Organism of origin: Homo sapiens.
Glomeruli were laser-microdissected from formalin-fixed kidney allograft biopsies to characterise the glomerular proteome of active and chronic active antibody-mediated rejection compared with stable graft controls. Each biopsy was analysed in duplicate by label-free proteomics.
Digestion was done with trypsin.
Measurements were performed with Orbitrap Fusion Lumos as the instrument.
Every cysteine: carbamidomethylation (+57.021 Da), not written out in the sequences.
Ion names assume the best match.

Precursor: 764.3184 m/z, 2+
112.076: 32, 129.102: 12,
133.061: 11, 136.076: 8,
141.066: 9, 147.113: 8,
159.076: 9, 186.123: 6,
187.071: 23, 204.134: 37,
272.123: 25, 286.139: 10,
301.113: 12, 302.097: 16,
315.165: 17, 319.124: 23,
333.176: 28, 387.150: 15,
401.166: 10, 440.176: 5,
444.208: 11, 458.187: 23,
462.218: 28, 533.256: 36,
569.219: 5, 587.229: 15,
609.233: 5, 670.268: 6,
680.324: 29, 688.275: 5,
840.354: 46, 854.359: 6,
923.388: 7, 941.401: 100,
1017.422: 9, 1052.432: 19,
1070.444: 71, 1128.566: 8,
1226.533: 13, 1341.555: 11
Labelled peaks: 147.11 y1 +K, 204.13 y2 +G, 333.18 y3 +E, 462.22 y4 +E, 533.26 y5 +A, 680.32 y6 +F, 840.35 y7 +C, 941.40 y8 +T, 1070.44 y9 +E, 1226.53 y10 +K(fo), 1341.56 y11 +D, 187.07 b2 +AD, 302.10 b3 +D, 458.19 b4 +K(fo), 587.23 b5 +E, 688.28 b6 +T, 129.10 y1-H2O, 186.12 y2-H2O, 315.17 y3-H2O, 444.21 y4-H2O, 923.39 y8-H2O, 1052.43 y9-H2O, 440.18 b4-H2O, 569.22 b5-H2O, 670.27 b6-H2O, 159.08 a2, 272.12 int. DK(fo), 286.14 int. K(fo)E, 387.15 int. DDK(fo), 401.17 int. DK(fo)E
Candidates:
1) ADDK(fo)ETCFAEEGK (0.90)
Modified residues: formylation on K4; Chemical formula: C62H94N16O27S; Monoisotopic mass: 1526.6195 Da; Explained intensity: 84%; From protein: Albumin (ALB, P02768); Residues the ladder does not order: A1-D2